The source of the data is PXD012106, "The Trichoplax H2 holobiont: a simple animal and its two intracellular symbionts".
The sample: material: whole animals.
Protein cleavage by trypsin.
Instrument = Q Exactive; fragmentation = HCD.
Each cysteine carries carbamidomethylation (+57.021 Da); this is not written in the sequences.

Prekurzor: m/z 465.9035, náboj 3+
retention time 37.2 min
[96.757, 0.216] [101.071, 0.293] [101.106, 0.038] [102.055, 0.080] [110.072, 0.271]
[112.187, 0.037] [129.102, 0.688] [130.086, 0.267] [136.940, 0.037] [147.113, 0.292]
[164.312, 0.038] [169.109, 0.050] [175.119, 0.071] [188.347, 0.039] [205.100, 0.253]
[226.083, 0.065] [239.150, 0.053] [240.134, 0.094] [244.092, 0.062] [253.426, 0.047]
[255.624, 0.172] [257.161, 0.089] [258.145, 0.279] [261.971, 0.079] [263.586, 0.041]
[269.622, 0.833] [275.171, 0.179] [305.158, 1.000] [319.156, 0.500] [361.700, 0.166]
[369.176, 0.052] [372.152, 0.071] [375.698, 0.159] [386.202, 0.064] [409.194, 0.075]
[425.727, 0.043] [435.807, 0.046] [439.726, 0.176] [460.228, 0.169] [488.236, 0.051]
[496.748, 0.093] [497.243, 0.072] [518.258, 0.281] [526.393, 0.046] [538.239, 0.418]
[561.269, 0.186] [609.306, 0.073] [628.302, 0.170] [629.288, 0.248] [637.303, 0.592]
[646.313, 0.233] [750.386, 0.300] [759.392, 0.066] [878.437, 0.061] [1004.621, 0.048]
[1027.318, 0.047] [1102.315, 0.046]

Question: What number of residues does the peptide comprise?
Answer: The peptide has 11 residues.

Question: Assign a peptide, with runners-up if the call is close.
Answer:
1. HRDEVLQNEQK, high, 99%

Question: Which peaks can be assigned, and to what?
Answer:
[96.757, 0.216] [unassigned] [101.071, 0.293] [immonium Q] [101.106, 0.038] [immonium K] [102.055, 0.080] [immonium E] [110.072, 0.271] [immonium H]
[112.187, 0.037] [unassigned] [129.102, 0.688] [y1-H2O] [130.086, 0.267] [y1-NH3] [136.940, 0.037] [unassigned] [147.113, 0.292] [y1]
[164.312, 0.038] [unassigned] [169.109, 0.050] [unassigned] [175.119, 0.071] [unassigned] [188.347, 0.039] [unassigned] [205.100, 0.253] [b3++]
[226.083, 0.065] [NE-H2O internal] [239.150, 0.053] [unassigned] [240.134, 0.094] [unassigned] [244.092, 0.062] [NE internal] [253.426, 0.047] [unassigned]
[255.624, 0.172] [unassigned] [257.161, 0.089] [y2-H2O] [258.145, 0.279] [y2-NH3] [261.971, 0.079] [unassigned] [263.586, 0.041] [unassigned]
[269.622, 0.833] [b4++] [275.171, 0.179] [y2] [305.158, 1.000] [unassigned] [319.156, 0.500] [b5++] [361.700, 0.166] [unassigned]
[369.176, 0.052] [unassigned] [372.152, 0.071] [QNE internal] [375.698, 0.159] [b6++] [386.202, 0.064] [y3-H2O] [409.194, 0.075] [b3]
[425.727, 0.043] [unassigned] [435.807, 0.046] [unassigned] [439.726, 0.176] [b7++] [460.228, 0.169] [p-NH3+++] [488.236, 0.051] [b8-NH3++]
[496.748, 0.093] [b8++] [497.243, 0.072] [unassigned] [518.258, 0.281] [y4] [526.393, 0.046] [unassigned] [538.239, 0.418] [b4]
[561.269, 0.186] [b9++] [609.306, 0.073] [a5] [628.302, 0.170] [y5-H2O] [629.288, 0.248] [y5-NH3] [637.303, 0.592] [b5]
[646.313, 0.233] [y5] [750.386, 0.300] [b6] [759.392, 0.066] [y6] [878.437, 0.061] [b7] [1004.621, 0.048] [unassigned]
[1027.318, 0.047] [unassigned] [1102.315, 0.046] [unassigned]

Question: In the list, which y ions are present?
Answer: y1, y2, y4, y5 and y6.

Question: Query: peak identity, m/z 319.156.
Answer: Ion: b5++. m/z: 319.156. Corresponds to the first 5 residues (HRDEV), charge 2+.